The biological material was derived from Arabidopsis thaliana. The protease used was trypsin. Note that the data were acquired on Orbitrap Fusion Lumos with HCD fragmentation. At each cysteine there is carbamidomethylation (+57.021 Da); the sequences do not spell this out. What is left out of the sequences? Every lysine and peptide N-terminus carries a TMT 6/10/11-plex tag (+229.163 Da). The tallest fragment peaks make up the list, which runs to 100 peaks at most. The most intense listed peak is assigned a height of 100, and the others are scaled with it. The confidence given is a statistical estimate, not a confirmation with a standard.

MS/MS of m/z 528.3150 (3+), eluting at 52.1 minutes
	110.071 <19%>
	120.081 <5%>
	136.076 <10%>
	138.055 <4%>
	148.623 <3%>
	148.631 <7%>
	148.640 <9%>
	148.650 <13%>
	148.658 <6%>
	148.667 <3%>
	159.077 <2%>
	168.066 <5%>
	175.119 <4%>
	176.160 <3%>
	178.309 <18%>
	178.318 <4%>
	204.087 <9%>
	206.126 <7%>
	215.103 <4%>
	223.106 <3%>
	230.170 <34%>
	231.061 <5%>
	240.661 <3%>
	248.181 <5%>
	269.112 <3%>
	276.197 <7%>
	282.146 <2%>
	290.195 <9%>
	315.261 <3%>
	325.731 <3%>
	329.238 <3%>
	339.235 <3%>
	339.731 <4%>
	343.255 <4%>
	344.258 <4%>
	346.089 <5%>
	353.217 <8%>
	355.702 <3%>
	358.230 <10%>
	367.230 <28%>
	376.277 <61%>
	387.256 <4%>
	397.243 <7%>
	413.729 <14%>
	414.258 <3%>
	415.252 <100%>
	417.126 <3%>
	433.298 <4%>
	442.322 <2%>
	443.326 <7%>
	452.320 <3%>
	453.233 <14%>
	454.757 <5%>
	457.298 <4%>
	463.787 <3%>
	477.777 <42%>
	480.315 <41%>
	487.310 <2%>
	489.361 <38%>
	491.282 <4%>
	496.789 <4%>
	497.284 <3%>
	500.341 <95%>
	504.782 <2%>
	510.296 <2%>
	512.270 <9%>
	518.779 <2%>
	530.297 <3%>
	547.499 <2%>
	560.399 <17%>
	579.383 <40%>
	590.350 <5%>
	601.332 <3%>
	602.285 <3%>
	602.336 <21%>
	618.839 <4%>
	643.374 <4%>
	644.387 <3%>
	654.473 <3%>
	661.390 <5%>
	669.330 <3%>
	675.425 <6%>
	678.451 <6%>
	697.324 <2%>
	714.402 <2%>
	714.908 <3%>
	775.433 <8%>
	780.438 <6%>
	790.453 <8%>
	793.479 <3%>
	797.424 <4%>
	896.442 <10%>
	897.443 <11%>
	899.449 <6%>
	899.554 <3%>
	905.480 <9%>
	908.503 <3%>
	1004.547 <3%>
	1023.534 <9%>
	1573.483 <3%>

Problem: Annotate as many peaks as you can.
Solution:
376.277 y1 +K
489.361 y2 +L
560.399 y3 +A
675.425 y4 +D
790.453 y5 +D
905.480 y6 +D
1004.547 y7 +V
367.230 b1 +H
480.315 b2 +I
240.661 b2^2
579.383 b3 +V
290.195 b3^2
678.451 b4 +V
339.731 b4^2
793.479 b5 +D
397.243 b5^2
908.503 b6 +D
454.757 b6^2
1023.534 b7 +D
512.270 b7^2
339.235 a1
452.320 a2
346.089 internal DDD
417.126 internal DDDA
110.071 imm H
230.170 intact tag

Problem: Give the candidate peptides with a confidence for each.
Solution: HIVVDDDALK
Assignment confidence: confident, 99%

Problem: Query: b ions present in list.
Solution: b1, b2, b3, b4, b5, b6 and b7.

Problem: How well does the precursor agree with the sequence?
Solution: Referenced to the computed m/z of 528.3117, the error is +6.3 ppm.